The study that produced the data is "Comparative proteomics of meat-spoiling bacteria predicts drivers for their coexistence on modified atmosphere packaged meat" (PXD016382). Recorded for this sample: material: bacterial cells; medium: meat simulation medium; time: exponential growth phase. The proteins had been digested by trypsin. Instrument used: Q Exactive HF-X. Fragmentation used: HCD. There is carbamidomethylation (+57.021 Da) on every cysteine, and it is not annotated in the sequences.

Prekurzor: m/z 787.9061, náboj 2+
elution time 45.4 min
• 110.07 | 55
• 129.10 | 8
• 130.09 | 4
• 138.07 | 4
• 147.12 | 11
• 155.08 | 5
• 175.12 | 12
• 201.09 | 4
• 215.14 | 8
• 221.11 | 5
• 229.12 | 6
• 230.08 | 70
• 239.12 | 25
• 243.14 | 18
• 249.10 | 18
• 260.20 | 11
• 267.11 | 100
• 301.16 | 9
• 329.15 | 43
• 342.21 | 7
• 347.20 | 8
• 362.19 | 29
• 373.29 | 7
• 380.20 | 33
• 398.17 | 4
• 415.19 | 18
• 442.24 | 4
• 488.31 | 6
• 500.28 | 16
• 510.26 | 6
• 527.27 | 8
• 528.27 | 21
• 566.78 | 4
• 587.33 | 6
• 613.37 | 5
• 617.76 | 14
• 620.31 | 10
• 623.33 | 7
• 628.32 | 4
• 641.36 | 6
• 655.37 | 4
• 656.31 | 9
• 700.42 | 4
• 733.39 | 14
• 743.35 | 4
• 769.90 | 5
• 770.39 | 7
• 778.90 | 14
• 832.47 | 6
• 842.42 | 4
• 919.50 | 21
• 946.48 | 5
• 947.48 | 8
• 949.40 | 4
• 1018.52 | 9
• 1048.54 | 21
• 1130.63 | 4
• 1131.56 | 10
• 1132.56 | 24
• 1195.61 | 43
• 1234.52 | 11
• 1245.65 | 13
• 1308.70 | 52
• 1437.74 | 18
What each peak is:
immonium H 110.07
y1 175.12
internal-EI-28 215.14
a2 239.12
internal-EI 243.14
b2-18 249.10
b2 267.11
b3-18 362.19
b3 380.20
b4 527.27
y5 620.31
a5 628.32
b5 656.31
y6 733.39
b6 743.35
precursor-18(2+) 778.90
y7 832.47
b7 842.42
y8 919.50
y9 1048.54
y10 1195.61
y11 1308.70
y12 1437.74
Peptide call: HEIFESVINTTER (confidence 99%)
Modifications: none
Formula: C68H107N19O24
Precursor error: +15.2 ppm
Matched intensity: 55%
Bond coverage: 9 of 12
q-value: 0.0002
Species: Brochothrix thermosphacta
Stretches of unproven order: N9-E12
Probable co-eluting peptide: DNVINAYEHAVAEK [z=2] - y1 147.12, b2 230.08, b3 329.15, y3 347.20, b4 442.24, y8 946.48, y10 1131.56